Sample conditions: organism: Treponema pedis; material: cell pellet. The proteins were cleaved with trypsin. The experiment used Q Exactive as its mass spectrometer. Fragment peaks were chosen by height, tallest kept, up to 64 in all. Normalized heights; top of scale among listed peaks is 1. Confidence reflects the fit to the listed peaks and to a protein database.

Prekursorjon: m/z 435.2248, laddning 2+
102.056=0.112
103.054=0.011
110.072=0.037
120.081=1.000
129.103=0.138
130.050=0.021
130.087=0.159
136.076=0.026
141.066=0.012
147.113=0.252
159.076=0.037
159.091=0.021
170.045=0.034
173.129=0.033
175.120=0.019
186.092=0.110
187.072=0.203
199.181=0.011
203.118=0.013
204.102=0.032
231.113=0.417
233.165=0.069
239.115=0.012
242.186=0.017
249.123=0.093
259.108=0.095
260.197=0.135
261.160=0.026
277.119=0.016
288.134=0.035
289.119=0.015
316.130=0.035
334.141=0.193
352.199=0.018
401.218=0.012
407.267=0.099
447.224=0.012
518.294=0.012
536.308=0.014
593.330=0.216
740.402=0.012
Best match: EFGEFLK - confident
Mods: none
Monoisotopic mass: 868.4331 Da
Precursor mass error: +2.3 ppm
Share of listed intensity explained: 77%
Cleavages seen: 6 of 6
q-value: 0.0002
Source protein: Threonine--tRNA ligase (thrS, S5ZK57)
Observed mass: 868.435 Da
Peak labels: 102.056 (a1+), 120.081 (imm. F), 129.103 (y1-H2O+), 130.087 (y1-NH3+), 147.113 (y1+), 159.076 (GE-CO internal), 187.072 (GE internal), 233.165 (FL-CO internal), 242.186 (y2-H2O+), 249.123 (a2+), 259.108 (b2-H2O+), 260.197 (y2+), 261.160 (FL internal), 277.119 (b2+), 316.130 (b3-H2O+), 334.141 (b3+), 407.267 (y3+), 447.224 (GEFL internal), 518.294 (y4-H2O+), 536.308 (y4+), 593.330 (y5+), 740.402 (y6+)